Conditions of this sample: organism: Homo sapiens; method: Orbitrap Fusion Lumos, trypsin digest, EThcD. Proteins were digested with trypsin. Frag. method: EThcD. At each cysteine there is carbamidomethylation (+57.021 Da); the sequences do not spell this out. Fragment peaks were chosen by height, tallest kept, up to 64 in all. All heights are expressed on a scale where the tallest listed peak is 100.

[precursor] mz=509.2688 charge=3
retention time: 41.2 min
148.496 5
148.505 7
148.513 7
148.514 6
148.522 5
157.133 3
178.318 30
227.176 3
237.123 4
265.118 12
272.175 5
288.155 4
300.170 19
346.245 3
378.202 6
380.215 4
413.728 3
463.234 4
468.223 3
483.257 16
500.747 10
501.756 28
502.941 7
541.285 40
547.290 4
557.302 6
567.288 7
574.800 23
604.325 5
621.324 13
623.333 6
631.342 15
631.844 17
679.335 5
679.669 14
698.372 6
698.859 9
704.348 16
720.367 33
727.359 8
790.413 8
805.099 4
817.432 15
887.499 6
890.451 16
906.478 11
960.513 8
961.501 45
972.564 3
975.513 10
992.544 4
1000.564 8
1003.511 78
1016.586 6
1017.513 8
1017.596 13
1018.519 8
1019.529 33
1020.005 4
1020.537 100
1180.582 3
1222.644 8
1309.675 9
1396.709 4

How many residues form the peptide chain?
Its length is 13 residues.

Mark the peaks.
574.800: y10(2+) | 631.342: y11(2+) | 468.223: z4 | 567.288: z5 | 906.478: z8 | 623.333: z11(2+) | 265.118: b2 | 378.202: b3 | 621.324: c5 | 960.513: c8 | 1222.644: c10 | 1309.675: c11 | 1396.709: c12 | 698.859: c12(2+) | 679.335: y6-H2O | 237.123: a2 | 631.844: y11(2+) 13C

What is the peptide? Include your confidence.
TYLPEKPNVYSSK
Probability: 99%

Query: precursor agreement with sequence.
Since the calculated m/z is 509.2681, the error works out to +1.4 ppm.

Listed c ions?
c5, c8, c10, c11 and c12.

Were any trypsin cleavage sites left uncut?
Zero missed sites.